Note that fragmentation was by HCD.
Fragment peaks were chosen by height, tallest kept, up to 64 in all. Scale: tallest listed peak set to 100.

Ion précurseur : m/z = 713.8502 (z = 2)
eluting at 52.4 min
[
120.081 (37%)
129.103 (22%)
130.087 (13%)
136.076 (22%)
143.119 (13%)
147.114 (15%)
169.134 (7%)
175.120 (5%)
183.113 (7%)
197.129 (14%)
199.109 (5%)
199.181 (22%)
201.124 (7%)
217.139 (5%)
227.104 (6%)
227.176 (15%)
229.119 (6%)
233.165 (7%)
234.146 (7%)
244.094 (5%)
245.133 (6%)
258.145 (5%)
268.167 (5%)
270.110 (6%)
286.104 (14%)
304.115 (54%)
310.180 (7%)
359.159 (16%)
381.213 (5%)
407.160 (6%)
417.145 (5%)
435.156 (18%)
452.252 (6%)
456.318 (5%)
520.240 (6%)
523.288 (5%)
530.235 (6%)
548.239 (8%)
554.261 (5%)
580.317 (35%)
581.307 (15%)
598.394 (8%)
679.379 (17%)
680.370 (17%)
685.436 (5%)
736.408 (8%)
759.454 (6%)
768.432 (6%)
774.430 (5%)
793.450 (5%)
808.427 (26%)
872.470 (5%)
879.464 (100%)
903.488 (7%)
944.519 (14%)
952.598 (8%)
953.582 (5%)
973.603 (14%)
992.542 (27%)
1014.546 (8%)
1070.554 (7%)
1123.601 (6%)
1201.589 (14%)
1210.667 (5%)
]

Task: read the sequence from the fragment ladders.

The precursor's neutral mass is 1425.686 Da, given m/z 713.8502 and charge 2+.

y series, read from the C-terminus, starting from water plus a proton (19.018):
y1 147.114: +128.096 = K
y2 234.146: +87.032 = S
y3 381.213: +147.067 = F
y4 452.252: +71.039 = A
y5 523.288: +71.036 = A
y6 580.317: +57.029 = G
y7 679.379: +99.062 = V
y8 808.427: +129.048 = E
y9 879.464: +71.037 = A
y10 992.542: +113.078 = L/I
y11 1123.601: +131.059 = M
Step from the final y ion to the whole peptide (MH+): 303.09 = a gap, left open

b ladder as read from the N-terminus, with a proton (1.007) as the base:
b ion 304.115: +303.108 = a gap, left open
b ion 435.156: +131.041 = M
b ion 548.239: +113.083 = L/I

Reading, N- to C-terminus: <gap 303.108>MLAEVGAAFSK (unresolved stretches are given as masses). L stands for leucine or isoleucine, which have the same mass.

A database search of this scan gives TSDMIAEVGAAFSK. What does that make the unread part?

TSD weighs 303.107, for the gap of 303.108.
Total: 1425.681 Da calculated, 1425.686 Da from the precursor.

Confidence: 0.99
What each peak is:
immonium F 120.08
y1-H2O 129.10
y1-NH3 130.09
y1 147.11
internal EV-CO 201.12
internal MI-CO 217.14
internal EV 229.12
y2 234.15
internal MI 245.13
b3-H2O 286.10
b3 304.12
y3 381.21
a4 407.16
b4-H2O 417.15
b4 435.16
y4 452.25
y5 523.29
b5-H2O 530.24
b5 548.24
y6 580.32
y7 679.38
y8 808.43
y9 879.46
y10 992.54
y11 1123.60